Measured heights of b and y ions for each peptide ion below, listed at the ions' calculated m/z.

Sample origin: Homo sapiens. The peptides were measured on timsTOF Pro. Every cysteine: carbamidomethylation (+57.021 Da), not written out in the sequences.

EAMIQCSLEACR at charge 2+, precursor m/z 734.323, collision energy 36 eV
332.127  68 b3
535.229  86 y4
648.313  56 y5
735.345  100 y6
895.376  45 y7
1023.435  80 y8

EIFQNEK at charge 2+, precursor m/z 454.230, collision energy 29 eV
276.155  27 y2
390.198  81 y3
390.202  62 b3
518.257  87 y4
518.261  32 b4
665.325  100 y5
778.409  25 y6

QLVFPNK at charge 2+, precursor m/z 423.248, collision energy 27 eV
261.156  74 y2
341.218  78 b3
358.208  62 y3
505.277  72 y4
604.345  52 y5
717.429  100 y6

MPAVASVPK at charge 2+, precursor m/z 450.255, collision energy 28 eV
399.206  100 b4
430.266  56 y4
470.243  35 b5
501.303  63 y5
557.275  80 b6
671.409  48 y7

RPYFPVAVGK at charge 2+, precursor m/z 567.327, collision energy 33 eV
303.203  37 y3
374.240  55 y4
417.224  25 b3
473.308  27 y5
564.293  100 b4
570.361  79 y6
661.346  25 b5
717.429  53 y7
760.414  44 b6
831.451  81 b7
930.520  50 b8
977.545  20 y9
987.541  15 b9